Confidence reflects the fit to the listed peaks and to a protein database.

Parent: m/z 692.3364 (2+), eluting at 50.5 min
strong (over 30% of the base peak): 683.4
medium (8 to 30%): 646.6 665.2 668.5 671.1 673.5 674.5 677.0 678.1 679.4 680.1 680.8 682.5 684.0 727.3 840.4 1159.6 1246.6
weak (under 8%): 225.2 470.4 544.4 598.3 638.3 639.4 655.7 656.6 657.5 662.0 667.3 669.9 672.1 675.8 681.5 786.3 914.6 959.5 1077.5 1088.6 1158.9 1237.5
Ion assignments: b_2 (225.2), prec-H2O(2+) (683.4), y_7 (959.5), y_8 (1088.6), y_9 (1159.6), y_10 (1246.6)
Sequence: HSAELIEQYC(cam)K(+6) - tentative, 45%
Precursor neutral mass: 1382.658 Da

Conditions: The biological material was derived from Saccharomyces cerevisiae. Sample details: material: mother cells; treatment: alpha-factor synchronization; time: one cell cycle after G1 release; fraction: fraction 7. The peptides come from proteins digested with trypsin. Measurements were performed with LTQ Orbitrap as the instrument. The fragment scans are low resolution (about ±0.5 m/z).